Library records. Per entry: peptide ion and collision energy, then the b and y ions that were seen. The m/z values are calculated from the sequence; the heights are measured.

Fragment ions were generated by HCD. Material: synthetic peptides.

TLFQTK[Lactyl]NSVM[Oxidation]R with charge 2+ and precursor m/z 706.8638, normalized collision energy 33
175.1190; 24 <y1>
215.1390; 100 <b2>
322.1544; 13 <y2>
362.2074; 9 <b3>
421.2228; 8 <y3>
490.2660; 3 <b4>
508.2548; 19 <y4>
599.7979; 14 <y9^2>
622.2977; 28 <y5>
822.4138; 29 <y6>
923.4615; 74 <y7>
1051.5200; 36 <y8>
1198.5885; 39 <y9>

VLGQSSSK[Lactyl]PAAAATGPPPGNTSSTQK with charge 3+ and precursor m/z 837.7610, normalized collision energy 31
147.1128; 26 <y1>
213.1598; 9 <b2>
275.1714; 5 <y2>
398.2398; 6 <b4>
430.2296; 3 <b8^2>
478.7560; 3 <b9^2>
485.2718; 3 <b5>
508.7540; 42 <y10^2>
514.2745; 11 <b10^2>
549.7931; 19 <b11^2>
550.2831; 17 <y5>
557.2804; 100 <y11^2>
572.3038; 4 <b6>
585.3117; 18 <b12^2>
636.3149; 7 <y13^2>
651.3308; 2 <y6>
671.3541; 3 <b14^2>
671.8335; 5 <y14^2>
765.3737; 2 <y7>
778.3892; 4 <y17^2>
796.9175; 2 <b17^2>
822.3952; 14 <y8>
826.9156; 2 <y18^2>
859.4520; 10 <b8>
919.4479; 42 <y9>
1016.5007; 56 <y10>
1027.5419; 14 <b10>
1098.5790; 1 <b11>
1113.5535; 72 <y11>
1170.5750; 23 <y12>
1240.6532; 1 <b13>
1271.6227; 9 <y13>
1342.6598; 4 <y14>
1413.6969; 1 <y15>
1484.7340; 3 <y16>

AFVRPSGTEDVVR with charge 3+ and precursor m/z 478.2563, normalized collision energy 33
175.1190; 27 <y1>
219.1128; 14 <b2>
237.6448; 1 <b4^2>
274.1874; 11 <y2>
373.2558; 27 <y3>
474.2823; 4 <b4>
480.2433; 5 <y9^2>
488.2827; 26 <y4>
558.2938; 14 <y10^2>
571.3351; 1 <b5>
607.8280; 100 <y11^2>
617.3253; 14 <y5>
658.3671; 2 <b6>
681.3622; 39 <y12^2>
715.3886; 8 <b7>
718.3730; 2 <y6>
775.3945; 3 <y7>
816.4363; 5 <b8>
862.4265; 4 <y8>
945.4789; 1 <b9>
959.4792; 25 <y9>
1060.5059; 2 <b10>

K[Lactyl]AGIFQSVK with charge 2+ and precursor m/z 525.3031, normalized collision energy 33
147.1128; 12 <y1>
246.1812; 6 <y2>
272.1605; 20 <b2>
329.1819; 28 <b3>
333.2133; 20 <y3>
359.2001; 1 <b6^2>
425.2451; 1 <y8^2>
442.2660; 6 <b4>
461.2718; 7 <y4>
589.3344; 3 <b5>
608.3402; 31 <y5>
717.3930; 1 <b6>
721.4243; 8 <y6>
778.4457; 100 <y7>
804.4250; 2 <b7>
849.4828; 56 <y8>
903.4935; 1 <b8>

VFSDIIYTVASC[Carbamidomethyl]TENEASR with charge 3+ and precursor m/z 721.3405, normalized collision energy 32
175.1190; 73 <y1>
247.1441; 64 <b2>
262.1510; 50 <y2>
333.1881; 48 <y3>
334.1761; 8 <b3>
403.6856; 5 <y7^2>
449.2031; 30 <b4>
462.2307; 55 <y4>
483.7009; 36 <y8^2>
527.2169; 22 <y9^2>
562.2871; 36 <b5>
562.7355; 14 <y10^2>
576.2736; 66 <y5>
612.2697; 12 <y11^2>
675.3712; 32 <b6>
705.3162; 70 <y6>
744.3252; 8 <y13^2>
806.3639; 100 <y7>
838.4345; 14 <b7>
939.4822; 8 <b8>
966.3945; 74 <y8>
1053.4265; 95 <y9>
1124.4636; 91 <y10>
1223.5321; 5 <y11>
1324.5797; 15 <y12>
1487.6431; 6 <y13>

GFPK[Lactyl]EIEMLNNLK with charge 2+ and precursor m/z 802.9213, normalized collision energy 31
147.1128; 17 <y1>
205.0972; 6 <b2>
260.1969; 8 <y2>
302.1499; 2 <b3>
374.2398; 10 <y3>
431.2286; 1 <y7^2>
488.2827; 14 <y4>
502.2660; 3 <b4>
552.2919; 1 <y9^2>
601.3668; 10 <y5>
631.3086; 4 <b5>
652.3500; 5 <y10^2>
673.3265; 2 <b11^2>
700.8763; 100 <y11^2>
732.4073; 13 <y6>
744.3926; 1 <b6>
774.4105; 3 <y12^2>
861.4499; 23 <y7>
873.4352; 1 <b7>
974.5339; 24 <y8>
1004.4758; 1 <b8>
1103.5765; 28 <y9>
1117.5598; 1 <b9>
1231.6028; 1 <b10>
1303.6926; 8 <y10>
1345.6456; 1 <b11>
1400.7454; 11 <y11>
1547.8138; 1 <y12>

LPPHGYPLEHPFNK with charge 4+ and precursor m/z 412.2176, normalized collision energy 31
147.1128; 41 <y1>
211.1441; 22 <b2>
223.1315; 8 <b4^2>
253.1421; 32 <y4^2>
261.1557; 26 <y2>
308.1969; 1 <b3>
321.6715; 18 <y5^2>
327.8433; 3 <y8^3>
333.1739; 10 <b6^2>
381.1978; 9 <b10^3>
382.1977; 3 <y9^3>
408.2242; 6 <y3>
413.5487; 6 <b11^3>
438.2423; 1 <b8^2>
442.7349; 12 <y7^2>
446.8912; 60 <y11^3>
479.2421; 44 <y12^3>
491.2613; 45 <y8^2>
502.2773; 1 <b5>
502.7636; 1 <b9^2>
505.2769; 100 <y4>
511.5930; 55 <y13^3>
601.3036; 7 <y10^2>
642.3358; 8 <y5>
665.3406; 17 <b6>
669.8331; 11 <y11^2>
693.3537; 5 <b12^2>
718.3595; 21 <y12^2>
762.3933; 2 <b7>
771.3784; 13 <y6>
875.4774; 2 <b8>
884.4625; 12 <y7>
981.5153; 8 <y8>
1004.5200; 1 <b9>
1144.5786; 5 <y9>
1201.6000; 1 <y10>

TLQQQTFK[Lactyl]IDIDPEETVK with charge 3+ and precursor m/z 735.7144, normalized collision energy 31
147.1128; 13 <y1>
215.1390; 100 <b2>
343.1976; 6 <b3>
347.2289; 4 <y3>
351.6871; 2 <y6^2>
471.2562; 4 <b4>
476.2715; 2 <y4>
599.3148; 8 <b5>
605.3141; 1 <y5>
638.3326; 3 <b10^2>
679.8561; 2 <y11^2>
700.3624; 8 <b6>
702.3668; 27 <y6>
753.3903; 3 <y12^2>
817.3938; 14 <y7>
847.4308; 8 <b7>
867.9434; 1 <y14^2>
930.4778; 10 <y8>
1045.5048; 19 <y9>
1047.5469; 1 <b8>
1158.5889; 12 <y10>
1358.7050; 1 <y11>
1388.7421; 1 <b11>

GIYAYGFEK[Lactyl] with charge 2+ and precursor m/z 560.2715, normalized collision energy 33
171.1128; 32 <b2>
219.1339; 2 <y1>
334.1761; 25 <b3>
348.1765; 33 <y2>
358.1685; 3 <y5^2>
405.2133; 6 <b4>
475.2187; 3 <y7^2>
495.2449; 19 <y3>
552.2664; 51 <y4>
715.3297; 100 <y5>
786.3668; 74 <y6>
949.4302; 85 <y7>

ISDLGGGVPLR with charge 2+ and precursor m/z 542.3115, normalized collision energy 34
175.1190; 12 <y1>
201.1234; 19 <b2>
271.1765; 1 <y5^2>
288.2030; 1 <y2>
316.1503; 33 <b3>
385.2558; 14 <y3>
429.2344; 1 <b4>
484.3242; 2 <y4>
541.3456; 7 <y5>
598.3671; 23 <y6>
655.3886; 100 <y7>
699.3672; 1 <b8>
768.4727; 27 <y8>
883.4996; 36 <y9>
970.5316; 39 <y10>